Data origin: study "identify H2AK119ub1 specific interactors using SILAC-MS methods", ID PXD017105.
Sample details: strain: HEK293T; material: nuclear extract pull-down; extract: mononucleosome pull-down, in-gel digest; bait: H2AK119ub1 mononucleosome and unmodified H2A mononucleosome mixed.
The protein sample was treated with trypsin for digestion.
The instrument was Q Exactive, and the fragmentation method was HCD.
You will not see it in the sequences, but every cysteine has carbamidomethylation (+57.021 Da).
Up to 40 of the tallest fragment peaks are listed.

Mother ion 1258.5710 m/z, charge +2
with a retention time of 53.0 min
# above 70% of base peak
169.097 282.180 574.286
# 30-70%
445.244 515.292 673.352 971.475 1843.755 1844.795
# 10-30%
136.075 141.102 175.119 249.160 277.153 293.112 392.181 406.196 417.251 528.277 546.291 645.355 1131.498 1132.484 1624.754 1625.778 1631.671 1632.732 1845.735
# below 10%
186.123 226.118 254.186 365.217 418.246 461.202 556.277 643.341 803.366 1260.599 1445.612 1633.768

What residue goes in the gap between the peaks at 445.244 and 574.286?
The peaks are 129.042 apart, matching glutamate (E) with residue mass 129.043.

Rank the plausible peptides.
PALYEVPDGEWQCPACQPATAR
Confidence in the match: almost certain, 99%

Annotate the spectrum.
175.119 -> y1, 515.292 -> y5, 971.475 -> y9, 1131.498 -> y10, 169.097 -> b2, 282.180 -> b3, 445.244 -> b4, 574.286 -> b5, 673.352 -> b6, 556.277 -> b5-H2O, 141.102 -> a2, 254.186 -> a3, 417.251 -> a4, 546.291 -> a5, 645.355 -> a6, 226.118 -> int. QP, 249.160 -> int. LY-CO, 277.153 -> int. LY, 293.112 -> int. YE, 392.181 -> int. YEV, 406.196 -> int. LYE, 136.075 -> Y immonium

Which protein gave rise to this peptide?
Tyrosine-protein kinase BAZ1B (BAZ1B, Q9UIG0), residues 1216 to 1237.